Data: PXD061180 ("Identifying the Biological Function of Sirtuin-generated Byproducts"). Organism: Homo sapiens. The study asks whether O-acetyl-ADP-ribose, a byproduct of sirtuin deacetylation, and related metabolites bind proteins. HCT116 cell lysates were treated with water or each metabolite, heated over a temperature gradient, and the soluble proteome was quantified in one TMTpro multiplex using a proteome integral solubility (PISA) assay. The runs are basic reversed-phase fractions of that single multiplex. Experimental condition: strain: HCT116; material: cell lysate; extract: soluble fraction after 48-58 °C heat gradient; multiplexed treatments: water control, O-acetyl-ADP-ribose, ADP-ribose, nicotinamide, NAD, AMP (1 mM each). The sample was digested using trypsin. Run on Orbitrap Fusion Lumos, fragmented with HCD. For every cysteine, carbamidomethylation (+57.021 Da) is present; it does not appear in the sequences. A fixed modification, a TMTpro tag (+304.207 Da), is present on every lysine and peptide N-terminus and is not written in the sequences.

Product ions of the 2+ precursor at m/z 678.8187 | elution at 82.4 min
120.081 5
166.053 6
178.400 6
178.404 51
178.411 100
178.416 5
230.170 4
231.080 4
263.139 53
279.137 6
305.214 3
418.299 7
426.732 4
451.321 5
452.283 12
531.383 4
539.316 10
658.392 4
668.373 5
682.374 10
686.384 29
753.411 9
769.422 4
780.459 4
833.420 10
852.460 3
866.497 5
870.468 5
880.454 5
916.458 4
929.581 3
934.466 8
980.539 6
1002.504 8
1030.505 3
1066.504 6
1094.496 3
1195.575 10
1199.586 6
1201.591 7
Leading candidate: FSFM(ox)TCPF (prob. 0.99)
Mass error: +1.0 ppm
Bond coverage: 6 of 7
Source protein: Ubiquitin-protein ligase E3A (UBE3A, Q05086)
Taxon: Homo sapiens
Observed mass: 1355.623 Da
Peptide ends: one end was not made by the enzyme
Order taken from the database: P7-F8
What each peak is:
263.139  y(2)
452.283  b(1)
539.316  b(2)
686.384  b(3)
833.420  b(4)
934.466  b(5)
1094.496  b(6)
668.373  b(3)-H2O
769.422  b(4)-CH4SO
870.468  b(5)-CH4SO
916.458  b(5)-H2O
1030.505  b(6)-CH4SO
658.392  a(3)
1066.504  a(6)
120.081  imm(F)
305.214  intact tag